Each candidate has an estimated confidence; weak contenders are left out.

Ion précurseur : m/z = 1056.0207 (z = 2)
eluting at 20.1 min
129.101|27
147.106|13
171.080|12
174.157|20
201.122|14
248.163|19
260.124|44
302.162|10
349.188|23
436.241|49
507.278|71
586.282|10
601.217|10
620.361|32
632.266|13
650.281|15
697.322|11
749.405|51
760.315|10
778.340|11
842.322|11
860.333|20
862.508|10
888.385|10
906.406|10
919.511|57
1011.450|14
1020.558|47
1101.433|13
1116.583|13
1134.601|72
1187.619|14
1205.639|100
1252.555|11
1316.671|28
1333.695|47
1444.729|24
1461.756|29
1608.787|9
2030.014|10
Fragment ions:
- 248.16: y2
- 436.24: y4
- 507.28: y5
- 620.36: y6
- 749.41: y7
- 919.51: y9
- 1020.56: y10
- 1134.60: y11
- 1205.64: y12
- 1333.70: y13
- 1461.76: y14
- 1608.79: y15
- 201.12: b2
- 650.28: b6
- 778.34: b7
- 906.41: b8
- 129.10: y1-H2O
- 1116.58: y11-H2O
- 1187.62: y12-H2O
- 1316.67: y13-NH3
- 1444.73: y14-NH3
- 586.28: b6-CH4SO
- 632.27: b6-H2O
- 888.39: b8-H2O
- 260.12: internal-AST
ID: SLTSNM[+15.9949]QQANTGIEIASTTK - 0.99
Modified residues: oxidation on M6
Elemental formula: C85H147N25O35S
Monoisotopic mass: 2110.0212 Da
Mass error: +2.7 ppm
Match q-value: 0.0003
Neutral mass: 2110.027 Da
Order not shown by the fragments: S1-L2, T3-N5, G12-I13, S17-T18, T19-K20

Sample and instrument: Protease used: trypsin.